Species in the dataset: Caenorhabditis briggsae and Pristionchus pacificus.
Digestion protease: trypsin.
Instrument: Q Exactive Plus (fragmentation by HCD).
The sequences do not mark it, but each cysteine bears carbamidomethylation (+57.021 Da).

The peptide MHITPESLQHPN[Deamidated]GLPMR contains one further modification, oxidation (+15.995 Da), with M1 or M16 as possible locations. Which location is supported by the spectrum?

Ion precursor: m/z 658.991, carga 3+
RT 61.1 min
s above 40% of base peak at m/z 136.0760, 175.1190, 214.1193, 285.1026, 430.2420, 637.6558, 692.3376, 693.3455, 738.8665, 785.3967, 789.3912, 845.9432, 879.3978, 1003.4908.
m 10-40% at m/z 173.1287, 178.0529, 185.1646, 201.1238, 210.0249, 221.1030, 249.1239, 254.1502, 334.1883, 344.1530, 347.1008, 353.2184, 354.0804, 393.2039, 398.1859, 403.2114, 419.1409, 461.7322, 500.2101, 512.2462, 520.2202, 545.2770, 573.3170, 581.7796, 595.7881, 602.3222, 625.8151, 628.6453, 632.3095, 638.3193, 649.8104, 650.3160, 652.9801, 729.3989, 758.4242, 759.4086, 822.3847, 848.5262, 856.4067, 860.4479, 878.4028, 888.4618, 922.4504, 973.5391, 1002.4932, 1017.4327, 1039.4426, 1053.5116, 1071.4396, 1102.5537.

Modification at M1 explains y_13 2+ at 738.8665, y_7 at 785.3967 and y_14 2+ at 789.3912; modification at M16 does not. The modification lies on M1, hence M[Oxidation]HITPESLQHPN[Deamidated]GLPMR.

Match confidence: strong, 95%
Peak annotations: 175.12 = y_1 | 221.10 = b_2-CH4SO | 285.10 = b_2 | 334.19 = b_3-CH4SO | 393.20 = y_7 2+ | 398.19 = b_3 | 403.21 = y_3 | 461.73 = y_8 2+ | 573.32 = y_5 | 595.79 = b_10 2+ | 625.82 = y_11 2+ | 637.66 = p-CH4SO 3+ | 652.98 = p-H2O 3+ | 692.34 = int(PESLQH) | 738.87 = y_13 2+ | 785.40 = y_7 | 789.39 = y_14 2+ | 845.94 = y_15 2+ | 922.45 = y_8 | 1053.51 = b_9